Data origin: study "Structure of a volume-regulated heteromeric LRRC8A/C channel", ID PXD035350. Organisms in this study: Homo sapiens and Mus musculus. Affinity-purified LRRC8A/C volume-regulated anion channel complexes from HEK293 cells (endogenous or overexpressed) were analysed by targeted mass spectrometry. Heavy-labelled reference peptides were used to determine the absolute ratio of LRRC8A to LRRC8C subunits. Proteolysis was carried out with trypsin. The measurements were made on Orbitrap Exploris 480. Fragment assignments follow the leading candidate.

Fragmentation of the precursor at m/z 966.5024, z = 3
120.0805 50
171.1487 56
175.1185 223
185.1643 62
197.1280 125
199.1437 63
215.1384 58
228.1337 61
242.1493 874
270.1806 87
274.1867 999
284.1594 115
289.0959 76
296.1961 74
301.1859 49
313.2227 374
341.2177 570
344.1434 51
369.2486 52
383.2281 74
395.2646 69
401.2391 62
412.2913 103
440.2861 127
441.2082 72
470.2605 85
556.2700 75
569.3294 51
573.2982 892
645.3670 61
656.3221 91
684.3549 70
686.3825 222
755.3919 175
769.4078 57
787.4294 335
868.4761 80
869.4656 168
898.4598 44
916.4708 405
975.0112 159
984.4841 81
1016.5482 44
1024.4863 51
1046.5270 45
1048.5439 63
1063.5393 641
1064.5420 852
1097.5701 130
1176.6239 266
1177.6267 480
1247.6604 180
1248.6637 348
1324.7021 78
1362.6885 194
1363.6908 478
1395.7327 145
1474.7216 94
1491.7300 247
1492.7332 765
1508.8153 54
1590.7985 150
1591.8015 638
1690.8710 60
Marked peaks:
| m/z | ion |
|---|---|
| 175.1185 | y1 |
| 645.3670 | y6 |
| 869.4656 | y8 |
| 984.4841 | y9 |
| 1097.5701 | y10 |
| 1324.7021 | y12 |
| 1395.7327 | y13 |
| 1508.8153 | y14 |
| 975.0112 | y18++ |
| 1048.5439 | y19++ |
| 215.1384 | b2 |
| 401.2391 | b4 |
| 1046.5270 | b9 |
| 197.1280 | b2-H2O |
| 284.1594 | b3-H2O |
| 383.2281 | b4-H2O |
| 120.0805 | immonium F |
Peptide candidates:
  ITSVLC(cam)QFPSQQIANILDSHAATLNR: 90%
Elemental formula: C125H205N37O40S
Precursor error: -0.4 ppm
Intensity explained: 12%
Observed mass: 2896.485 Da
Peptide ends: one end was not made by the enzyme
Order not fixed by the main ion series: I1-T2, S3-V4, L5-Q7, S10-Q12, N15-I16, S19-H20, A21-N25